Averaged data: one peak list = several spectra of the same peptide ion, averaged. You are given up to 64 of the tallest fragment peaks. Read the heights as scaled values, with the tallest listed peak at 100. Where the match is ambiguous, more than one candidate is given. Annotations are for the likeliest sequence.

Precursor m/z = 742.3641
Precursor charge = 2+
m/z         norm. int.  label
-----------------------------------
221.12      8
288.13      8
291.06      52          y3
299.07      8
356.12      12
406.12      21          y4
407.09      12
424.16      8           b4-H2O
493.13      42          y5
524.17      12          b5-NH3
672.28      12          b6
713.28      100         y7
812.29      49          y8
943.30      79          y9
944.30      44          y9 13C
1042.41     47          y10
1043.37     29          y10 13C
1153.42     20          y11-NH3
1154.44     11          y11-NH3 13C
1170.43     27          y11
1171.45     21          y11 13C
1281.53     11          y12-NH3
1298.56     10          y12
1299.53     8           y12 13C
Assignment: GKQQVMVGYSDSGK (confidence 0.99)
Elemental formula: C62H102N18O22S
Matched intensity: 93%
Protein's organism: Zea mays
Stretches of unproven order: G1-K2, G8-Y9, S12-K14

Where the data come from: Material from Zea mays was analysed. These are HCD spectra. The fragment scans are low resolution (about ±0.5 m/z).